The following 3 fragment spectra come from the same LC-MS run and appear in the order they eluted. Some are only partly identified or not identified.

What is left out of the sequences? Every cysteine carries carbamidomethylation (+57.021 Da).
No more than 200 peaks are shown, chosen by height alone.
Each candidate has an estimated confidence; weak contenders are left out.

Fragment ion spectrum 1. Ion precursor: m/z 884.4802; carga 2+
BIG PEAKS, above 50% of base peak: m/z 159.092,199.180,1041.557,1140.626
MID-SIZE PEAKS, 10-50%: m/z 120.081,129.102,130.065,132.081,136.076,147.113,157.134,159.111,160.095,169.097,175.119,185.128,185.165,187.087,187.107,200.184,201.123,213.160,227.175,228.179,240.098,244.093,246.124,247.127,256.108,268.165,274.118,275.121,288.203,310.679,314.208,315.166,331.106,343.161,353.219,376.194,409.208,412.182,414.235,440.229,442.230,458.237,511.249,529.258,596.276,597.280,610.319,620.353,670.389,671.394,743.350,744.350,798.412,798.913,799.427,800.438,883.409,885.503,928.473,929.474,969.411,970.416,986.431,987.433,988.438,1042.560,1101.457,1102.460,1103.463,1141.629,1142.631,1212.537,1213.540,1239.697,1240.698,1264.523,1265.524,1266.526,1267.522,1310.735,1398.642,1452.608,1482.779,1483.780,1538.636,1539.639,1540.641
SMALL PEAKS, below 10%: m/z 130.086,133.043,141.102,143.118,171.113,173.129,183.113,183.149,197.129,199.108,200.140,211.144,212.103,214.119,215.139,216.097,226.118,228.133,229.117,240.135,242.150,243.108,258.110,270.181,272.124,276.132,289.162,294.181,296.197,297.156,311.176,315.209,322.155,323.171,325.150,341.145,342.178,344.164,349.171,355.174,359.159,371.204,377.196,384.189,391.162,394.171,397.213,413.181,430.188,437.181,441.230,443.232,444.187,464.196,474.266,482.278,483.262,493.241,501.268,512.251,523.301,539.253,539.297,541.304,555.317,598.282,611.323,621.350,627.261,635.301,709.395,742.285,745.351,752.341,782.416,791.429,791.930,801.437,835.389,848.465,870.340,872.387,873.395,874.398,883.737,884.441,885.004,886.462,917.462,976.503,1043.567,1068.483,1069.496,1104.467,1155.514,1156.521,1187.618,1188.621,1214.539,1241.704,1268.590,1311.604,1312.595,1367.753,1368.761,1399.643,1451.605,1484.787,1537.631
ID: no confident match
Precursor neutral mass: 1766.946 Da

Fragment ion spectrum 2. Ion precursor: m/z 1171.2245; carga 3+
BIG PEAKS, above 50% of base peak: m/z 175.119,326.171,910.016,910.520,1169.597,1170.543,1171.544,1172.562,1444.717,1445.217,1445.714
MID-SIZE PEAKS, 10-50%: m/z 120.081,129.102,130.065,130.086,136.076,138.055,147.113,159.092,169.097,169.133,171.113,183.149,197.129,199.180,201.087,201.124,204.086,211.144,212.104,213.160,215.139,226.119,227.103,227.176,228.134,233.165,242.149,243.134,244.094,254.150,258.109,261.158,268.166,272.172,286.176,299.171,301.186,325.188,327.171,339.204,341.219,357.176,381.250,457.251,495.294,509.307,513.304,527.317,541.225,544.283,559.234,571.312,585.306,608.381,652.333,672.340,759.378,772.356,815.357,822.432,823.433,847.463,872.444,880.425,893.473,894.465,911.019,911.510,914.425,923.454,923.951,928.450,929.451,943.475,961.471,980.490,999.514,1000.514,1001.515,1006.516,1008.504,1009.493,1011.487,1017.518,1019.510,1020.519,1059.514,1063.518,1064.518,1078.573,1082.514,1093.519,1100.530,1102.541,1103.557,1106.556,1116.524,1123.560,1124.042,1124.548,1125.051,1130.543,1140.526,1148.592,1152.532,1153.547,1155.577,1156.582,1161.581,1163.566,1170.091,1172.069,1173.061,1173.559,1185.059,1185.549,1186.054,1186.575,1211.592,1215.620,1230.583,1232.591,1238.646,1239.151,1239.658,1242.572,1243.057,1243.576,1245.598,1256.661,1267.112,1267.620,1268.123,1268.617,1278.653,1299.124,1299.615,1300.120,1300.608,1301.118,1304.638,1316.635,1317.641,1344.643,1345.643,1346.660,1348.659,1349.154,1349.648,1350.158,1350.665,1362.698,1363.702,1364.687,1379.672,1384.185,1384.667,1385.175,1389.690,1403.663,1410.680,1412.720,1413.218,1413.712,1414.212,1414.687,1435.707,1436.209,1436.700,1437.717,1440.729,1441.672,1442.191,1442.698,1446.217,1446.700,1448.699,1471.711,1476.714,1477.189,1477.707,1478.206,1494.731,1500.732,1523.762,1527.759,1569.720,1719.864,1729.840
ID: not identified
Precursor neutral mass: 3510.652 Da

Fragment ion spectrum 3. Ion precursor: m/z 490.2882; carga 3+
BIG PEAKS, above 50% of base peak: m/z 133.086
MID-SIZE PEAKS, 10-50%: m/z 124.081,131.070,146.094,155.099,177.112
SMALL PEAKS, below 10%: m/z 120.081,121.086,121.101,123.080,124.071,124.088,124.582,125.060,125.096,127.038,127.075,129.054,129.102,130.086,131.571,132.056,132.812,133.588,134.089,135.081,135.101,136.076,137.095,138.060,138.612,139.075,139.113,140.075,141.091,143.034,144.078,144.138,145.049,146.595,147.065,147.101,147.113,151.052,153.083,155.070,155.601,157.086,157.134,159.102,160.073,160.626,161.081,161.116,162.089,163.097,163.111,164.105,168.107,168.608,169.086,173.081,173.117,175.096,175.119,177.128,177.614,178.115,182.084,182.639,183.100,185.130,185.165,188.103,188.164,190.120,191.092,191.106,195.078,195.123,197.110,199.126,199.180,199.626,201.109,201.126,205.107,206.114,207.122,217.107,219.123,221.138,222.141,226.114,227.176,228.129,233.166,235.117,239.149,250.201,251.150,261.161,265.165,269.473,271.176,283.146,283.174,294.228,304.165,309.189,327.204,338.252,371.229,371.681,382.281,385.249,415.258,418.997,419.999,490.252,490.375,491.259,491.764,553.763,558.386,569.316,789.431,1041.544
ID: unidentified
Precursor neutral mass: 1467.843 Da

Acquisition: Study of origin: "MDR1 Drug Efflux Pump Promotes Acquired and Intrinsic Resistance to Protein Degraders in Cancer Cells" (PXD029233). Sample species: Homo sapiens. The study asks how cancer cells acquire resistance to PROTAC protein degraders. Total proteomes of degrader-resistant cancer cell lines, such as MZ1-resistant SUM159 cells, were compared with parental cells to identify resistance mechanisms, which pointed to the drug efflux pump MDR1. Sample details: strain: SUM159; material: cancer cells; resistance: MZ1-resistant; extract: total proteome. Digestion enzyme: trypsin. Fragmentation was carried out by HCD.